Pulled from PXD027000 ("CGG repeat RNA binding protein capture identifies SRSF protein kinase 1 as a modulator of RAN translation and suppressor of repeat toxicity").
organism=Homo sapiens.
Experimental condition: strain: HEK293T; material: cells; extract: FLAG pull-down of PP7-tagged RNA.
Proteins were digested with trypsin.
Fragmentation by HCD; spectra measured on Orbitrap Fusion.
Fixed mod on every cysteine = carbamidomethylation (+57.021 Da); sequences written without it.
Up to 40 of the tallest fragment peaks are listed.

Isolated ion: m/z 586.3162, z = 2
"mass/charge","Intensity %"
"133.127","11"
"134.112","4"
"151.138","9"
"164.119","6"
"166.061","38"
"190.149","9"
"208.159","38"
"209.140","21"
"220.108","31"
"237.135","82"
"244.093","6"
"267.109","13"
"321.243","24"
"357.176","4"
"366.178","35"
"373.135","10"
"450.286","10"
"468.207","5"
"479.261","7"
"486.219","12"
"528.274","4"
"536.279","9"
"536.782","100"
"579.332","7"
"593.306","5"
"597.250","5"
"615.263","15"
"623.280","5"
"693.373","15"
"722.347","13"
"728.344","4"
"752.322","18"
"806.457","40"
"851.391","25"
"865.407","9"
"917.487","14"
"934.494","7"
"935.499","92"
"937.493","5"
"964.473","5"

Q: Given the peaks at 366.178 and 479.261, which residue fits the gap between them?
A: Gap of 113.083 observed, consistent with residue mass 113.084 for leucine or isoleucine (L/I).

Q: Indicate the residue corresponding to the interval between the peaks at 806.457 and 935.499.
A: gap=129.042; residue=glutamate (E); residue mass=129.043

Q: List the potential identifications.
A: {"VHELNEEIGK[Label:2H(4)]": 0.99}

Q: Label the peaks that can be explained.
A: y1 151.138; y2 208.159; y3 321.243; y4 450.286; y5 579.332; y6 693.373; y7 806.457; y8 935.499; y9(2+) 536.782; b2 237.135; b3 366.178; b4 479.261; b5 593.306; b6 722.347; b7 851.391; b8 964.473; y1-18 133.127; y1-17 134.112; y2-18 190.149; y8-18 917.487; y9-17(2+) 528.274; a2 209.140; int. NE 244.093; int. HE 267.109; int. ELN 357.176; int. NEE 373.135; int. ELNE 486.219

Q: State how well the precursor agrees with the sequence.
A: -0.4 ppm, based on a calculated m/z of 586.3164.

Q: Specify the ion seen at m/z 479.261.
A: The ion observed at m/z 479.261 is b4. It represents the first 4 residues (VHEL), charge 1+.

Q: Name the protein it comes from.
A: Putative RNA-binding protein Luc7-like 1 (LUC7L, Q9NQ29), residues 126 to 135; number of other genes with the same peptide: 1.

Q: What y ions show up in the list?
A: y1, y2, y3, y4, y5, y6, y7, y8 and y9.